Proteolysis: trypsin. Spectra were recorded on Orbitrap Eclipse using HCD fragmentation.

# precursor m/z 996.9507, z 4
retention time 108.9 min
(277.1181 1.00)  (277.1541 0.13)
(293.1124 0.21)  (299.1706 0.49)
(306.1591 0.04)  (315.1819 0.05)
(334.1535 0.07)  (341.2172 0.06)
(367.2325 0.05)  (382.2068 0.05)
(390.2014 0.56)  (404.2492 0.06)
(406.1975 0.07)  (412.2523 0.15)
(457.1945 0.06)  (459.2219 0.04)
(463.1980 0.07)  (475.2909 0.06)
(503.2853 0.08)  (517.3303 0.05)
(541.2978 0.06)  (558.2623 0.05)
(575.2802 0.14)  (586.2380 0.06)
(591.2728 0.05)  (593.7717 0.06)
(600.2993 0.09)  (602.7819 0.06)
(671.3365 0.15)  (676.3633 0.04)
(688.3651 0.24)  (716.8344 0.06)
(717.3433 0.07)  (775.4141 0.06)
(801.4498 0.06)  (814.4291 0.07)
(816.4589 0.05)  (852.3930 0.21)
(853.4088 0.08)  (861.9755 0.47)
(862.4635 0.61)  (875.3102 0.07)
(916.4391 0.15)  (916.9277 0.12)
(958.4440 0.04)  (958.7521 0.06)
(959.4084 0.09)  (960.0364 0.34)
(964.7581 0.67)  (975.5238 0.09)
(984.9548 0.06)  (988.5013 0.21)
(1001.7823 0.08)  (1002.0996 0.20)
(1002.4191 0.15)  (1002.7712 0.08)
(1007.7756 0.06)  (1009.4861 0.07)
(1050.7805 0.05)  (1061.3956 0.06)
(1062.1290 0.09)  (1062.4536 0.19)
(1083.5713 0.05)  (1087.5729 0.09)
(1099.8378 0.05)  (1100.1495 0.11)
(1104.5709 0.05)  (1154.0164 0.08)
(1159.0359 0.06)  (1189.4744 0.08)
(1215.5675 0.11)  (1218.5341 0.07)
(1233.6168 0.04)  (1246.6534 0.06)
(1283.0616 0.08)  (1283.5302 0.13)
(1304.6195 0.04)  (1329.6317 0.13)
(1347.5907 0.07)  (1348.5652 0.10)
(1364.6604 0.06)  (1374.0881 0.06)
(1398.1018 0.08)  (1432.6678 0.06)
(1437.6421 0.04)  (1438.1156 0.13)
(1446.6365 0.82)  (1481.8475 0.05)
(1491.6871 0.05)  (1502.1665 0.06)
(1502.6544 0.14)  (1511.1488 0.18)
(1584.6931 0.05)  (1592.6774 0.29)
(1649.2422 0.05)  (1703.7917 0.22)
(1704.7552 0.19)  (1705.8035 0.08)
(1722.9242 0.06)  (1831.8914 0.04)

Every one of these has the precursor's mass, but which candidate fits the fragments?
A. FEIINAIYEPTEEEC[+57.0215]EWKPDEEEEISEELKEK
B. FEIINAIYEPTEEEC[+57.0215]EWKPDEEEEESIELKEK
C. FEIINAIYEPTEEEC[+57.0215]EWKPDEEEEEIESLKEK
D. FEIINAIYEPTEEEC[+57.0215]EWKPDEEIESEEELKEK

Best fit: A
Totals of matched b and y ions: 31 for A, 29 for B, 29 for C and 28 for D.

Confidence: firm, 99%
Matched peaks:
  277.12 b2
  1446.64 y23++
  964.76 y23+++
  862.46 y7
  390.20 b3
  299.17 internal-INA
  1592.68 y25++
  688.37 b6
  1703.79 y14
  852.39 y14++
  293.11 internal-YE
  1511.15 y24++
  412.25 internal-IINA
  916.44 y15++
  671.34 b6-NH3
  1502.65 y24-NH3++
  1438.12 y23-NH3++
  277.15 internal-IY
  600.30 b5-NH3
  1087.57 y9-NH3
  975.52 y8
  1062.13 y25+++
  1283.06 y20++
  1154.02 y18++
  503.29 b4
  1398.10 y22++
  1218.53 y19++
  1347.59 y21++
  1009.49 y16++
  406.20 internal-IYE
  457.19 internal-EPTE
  404.25 y3
  475.29 a4
  801.45 b7
  341.22 internal-IIN
  1007.78 y24+++
  586.24 internal-PTEEE
  775.41 y6
  1502.17 y24-H2O++
  1104.57 y9
  1491.69 y12
  517.33 y4
  1099.84 y26+++
  1649.24 y26++
  315.18 y5-NH3++
  1831.89 y15
  1233.62 y10
  1437.64 y23-H2O++